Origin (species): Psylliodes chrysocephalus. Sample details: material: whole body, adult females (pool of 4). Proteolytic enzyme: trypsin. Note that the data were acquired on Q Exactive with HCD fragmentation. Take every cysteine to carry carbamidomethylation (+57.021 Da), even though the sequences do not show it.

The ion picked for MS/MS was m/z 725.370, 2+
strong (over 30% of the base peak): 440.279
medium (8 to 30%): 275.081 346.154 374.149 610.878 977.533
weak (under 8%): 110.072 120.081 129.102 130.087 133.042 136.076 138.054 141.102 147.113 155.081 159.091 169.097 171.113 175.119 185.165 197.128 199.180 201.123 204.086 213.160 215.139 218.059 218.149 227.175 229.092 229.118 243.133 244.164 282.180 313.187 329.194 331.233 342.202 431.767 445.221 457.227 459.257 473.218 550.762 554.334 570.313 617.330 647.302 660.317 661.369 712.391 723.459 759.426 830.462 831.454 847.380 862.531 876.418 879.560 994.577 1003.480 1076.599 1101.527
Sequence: CGGVVFAAEEVLAK
Probability correct: 90%
Modifications: only the fixed ones; Elemental formula: C64H104N16O20S; Monoisotopic mass: 1448.7334 Da; Explained intensity: 31%; Cleavages seen: 9 of 13; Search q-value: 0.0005; Protein match: LIM zinc-binding domain-containing protein (PSYICH_LOCUS7590, A0A9P0CQ77); Species: Psylliodes chrysocephalus; Measured neutral mass: 1448.725 Da; Stretches of unproven order: C1-G2, A8-V11
Peaks accounted for:
120.081 → Imm-F
129.102 → y1-H2O
130.087 → y1-NH3
133.042 → a1
147.113 → y1
201.123 → y2-NH3
218.059 → b2
218.149 → y2
275.081 → b3
313.187 → int GGVV
331.233 → y3
342.202 → int EVL
346.154 → a4
374.149 → b4
445.221 → a5
473.218 → b5
759.426 → y7
830.462 → y8
977.533 → y9
1076.599 → y10